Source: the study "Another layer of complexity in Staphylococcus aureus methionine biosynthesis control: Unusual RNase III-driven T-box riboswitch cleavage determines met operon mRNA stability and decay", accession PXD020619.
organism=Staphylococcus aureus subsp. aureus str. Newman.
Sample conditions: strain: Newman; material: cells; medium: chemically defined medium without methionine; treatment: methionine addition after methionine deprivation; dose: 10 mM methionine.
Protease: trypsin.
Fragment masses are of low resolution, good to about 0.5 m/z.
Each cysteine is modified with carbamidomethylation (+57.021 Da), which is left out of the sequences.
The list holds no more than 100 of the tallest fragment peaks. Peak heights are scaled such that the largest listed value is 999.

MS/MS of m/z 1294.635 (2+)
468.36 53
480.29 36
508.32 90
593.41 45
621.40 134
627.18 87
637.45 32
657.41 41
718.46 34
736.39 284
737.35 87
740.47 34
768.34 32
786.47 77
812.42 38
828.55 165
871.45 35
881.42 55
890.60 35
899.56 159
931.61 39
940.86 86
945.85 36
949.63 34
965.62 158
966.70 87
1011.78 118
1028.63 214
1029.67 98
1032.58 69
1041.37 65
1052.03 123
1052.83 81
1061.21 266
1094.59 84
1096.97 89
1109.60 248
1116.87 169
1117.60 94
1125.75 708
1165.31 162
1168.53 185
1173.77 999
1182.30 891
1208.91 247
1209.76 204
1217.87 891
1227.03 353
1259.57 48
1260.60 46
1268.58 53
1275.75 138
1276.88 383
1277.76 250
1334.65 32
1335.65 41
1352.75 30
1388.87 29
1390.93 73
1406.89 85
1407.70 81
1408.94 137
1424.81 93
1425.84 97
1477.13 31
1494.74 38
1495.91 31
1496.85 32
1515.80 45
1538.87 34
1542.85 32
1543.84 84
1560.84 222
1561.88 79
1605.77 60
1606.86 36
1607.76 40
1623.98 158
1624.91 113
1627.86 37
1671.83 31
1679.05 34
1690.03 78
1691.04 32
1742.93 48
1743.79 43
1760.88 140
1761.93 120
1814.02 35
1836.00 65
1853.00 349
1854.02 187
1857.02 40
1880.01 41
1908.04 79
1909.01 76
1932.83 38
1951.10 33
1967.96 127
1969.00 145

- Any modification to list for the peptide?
  Reportable modification: yes; a heavy SILAC label on K10 and a heavy SILAC label on K22.

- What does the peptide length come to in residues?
  22 residues in total.

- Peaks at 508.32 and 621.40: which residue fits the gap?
  The gap comes to 113.08. The residue that fits is leucine or isoleucine (L/I), residue mass 113.08.

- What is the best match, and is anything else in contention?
    LEGAHLDYEK(+8.01)ENSEHFNVEIAK(+8.01) - confident

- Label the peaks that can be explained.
  1173.77 (y(20)²⁺); 1182.30 (b(20)²⁺); 1217.87 (b(21)²⁺); 1125.75 (b(19)²⁺); 1853.00 (y(15)); 736.39 (b(7)); 1061.21 (b(18)²⁺); 1109.60 (y(18)²⁺); 1560.84 (y(13)); 1028.63 (b(9)); 1854.02 (y(15)+i); 828.55 (y(7)); 899.56 (b(8)); 965.62 (y(8)); 1969.00 (y(16)+i); 1760.88 (b(15)); 1275.75 (b(11)-H2O); 621.40 (b(6)); 1967.96 (y(16)); 1761.93 (b(15)+i); 1011.78 (b(17)²⁺); 1029.67 (b(9)+i); 1425.84 (y(12)+i); 1424.81 (y(12)); 508.32 (b(5)); 737.35 (b(7)+i); 966.70 (y(8)+i); 1094.59 (y(9)); 1543.84 (y(13)-NH3); 1561.88 (y(13)+i); 1908.04 (b(16)); 1690.03 (y(14)); 1909.01 (b(16)+i); 1836.00 (y(15)-NH3); 1605.77 (b(14)-H2O); 881.42 (b(8)-H2O); 468.36 (y(4)); 1742.93 (b(15)-H2O); 593.41 (a(6)); 1880.01 (a(16)); 1494.74 (b(13)); 480.29 (a(5)); 871.45 (a(8)); 718.46 (b(7)-H2O); 1691.04 (y(14)+i); 1542.85 (y(13)-H2O); 1671.83 (y(14)-H2O); 1495.91 (b(13)+i)

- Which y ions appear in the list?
  y4, y7, y8, y9, y12, y13, y14, y15, y16, y18 and y20.

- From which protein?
  DNA-directed RNA polymerase subunit epsilon (rpoY, Q931U1), residues 51 to 72.

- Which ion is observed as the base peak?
  For m/z 1173.77, the assignment is y(20)²⁺: the last 20 residues (GAHLDYEKENSEHFNVEIAK), charge 2+.

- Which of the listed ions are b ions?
  b5, b6, b7, b8, b9, b13, b15, b16, b17, b18, b19, b20 and b21.